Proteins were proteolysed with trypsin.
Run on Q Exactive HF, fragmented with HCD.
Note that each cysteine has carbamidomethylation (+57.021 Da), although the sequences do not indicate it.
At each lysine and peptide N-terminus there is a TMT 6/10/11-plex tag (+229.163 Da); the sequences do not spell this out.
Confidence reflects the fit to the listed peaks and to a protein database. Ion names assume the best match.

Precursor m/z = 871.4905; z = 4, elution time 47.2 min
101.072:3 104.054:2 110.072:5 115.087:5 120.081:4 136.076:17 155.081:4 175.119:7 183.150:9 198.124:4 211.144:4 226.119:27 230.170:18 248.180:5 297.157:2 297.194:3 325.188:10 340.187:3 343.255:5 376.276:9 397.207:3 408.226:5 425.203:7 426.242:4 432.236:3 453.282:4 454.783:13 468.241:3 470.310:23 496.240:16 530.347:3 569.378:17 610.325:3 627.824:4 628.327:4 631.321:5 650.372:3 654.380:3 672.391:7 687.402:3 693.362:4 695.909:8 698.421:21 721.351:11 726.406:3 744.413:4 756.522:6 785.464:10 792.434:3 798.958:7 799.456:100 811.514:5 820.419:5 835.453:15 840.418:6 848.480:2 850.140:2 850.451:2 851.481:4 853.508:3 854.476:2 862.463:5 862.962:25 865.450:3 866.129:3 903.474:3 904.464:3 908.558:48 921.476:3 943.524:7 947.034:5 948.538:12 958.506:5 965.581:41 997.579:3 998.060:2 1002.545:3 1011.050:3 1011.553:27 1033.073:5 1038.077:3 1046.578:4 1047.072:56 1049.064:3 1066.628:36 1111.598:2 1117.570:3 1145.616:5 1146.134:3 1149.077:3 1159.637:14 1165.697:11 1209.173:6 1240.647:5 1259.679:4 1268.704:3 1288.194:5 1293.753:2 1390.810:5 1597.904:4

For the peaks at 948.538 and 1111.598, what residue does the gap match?
Gap of 163.060 observed, consistent with residue mass 163.063 for tyrosine (Y).

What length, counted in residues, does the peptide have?
The peptide has 29 residues.

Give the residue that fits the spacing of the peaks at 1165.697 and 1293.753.
A residue mass of 128.059, that of glutamine (Q), matches the observed gap of 128.056.

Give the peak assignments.
175.12: y1 +R; 470.31: y4 +PVV; 569.38: y5 +V; 698.42: y6 +E; 908.56: y8 +PI; 454.78: y8 2+; 965.58: y9 +G; 1066.63: y10 +T; 1165.70: y11 +V; 1293.75: y12 +Q; 1390.81: y13 +P; 695.91: y13 2+; 943.52: y18 2+; 343.26: b1 +I; 672.39: b6; 835.45: b7 +Y; 948.54: b8 +I; 1111.60: b9 +Y; 1240.65: b10 +E; 1597.90: b11 +K; 799.46: b11 2+; 947.03: b14 2+ +PPT; 1011.55: b15 2+ +E; 1047.07: b16 2+ +A; 1159.64: b18 2+ +PQ; 1209.17: b19 2+ +V; 1259.68: b20 2+ +T; 1288.19: b21 2+ +G; 453.28: y4-NH3; 654.38: b6-H2O; 1002.55: b15-H2O 2+; 155.08: int(GP); 183.15: int(PI-CO); 198.12: int(PQ-CO); 211.14: int(PI); 226.12: int(PQ); 297.16: int(APQ); 325.19: int(PQV); 340.19: int(PIE); 397.21: int(GPIE); 425.20: int(PPTE); 496.24: int(PPTEA); 650.37: int(YEK); 101.07: imm. Q; 136.08: imm. Y; 230.17: whole tag

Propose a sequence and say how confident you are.
1. IGGAGSYIYEKPPTEAPQVTGPIEVPVVR (confident, 99%)

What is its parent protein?
Cysteine-rich protein 2 (Crip2, P36201), residues 69 to 97 (other genes whose proteins hold it: 1).

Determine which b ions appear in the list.
b1, b6, b7, b8, b9, b10, b11, b14, b15, b16, b18, b19, b20 and b21.

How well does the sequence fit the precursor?
The mass error is +2.9 ppm, as the calculated m/z is 871.4879.

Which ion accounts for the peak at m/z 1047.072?
m/z 1047.072 is assigned as b16 2+, that is, the first 16 residues (IGGAGSYIYEKPPTEA), charge 2+.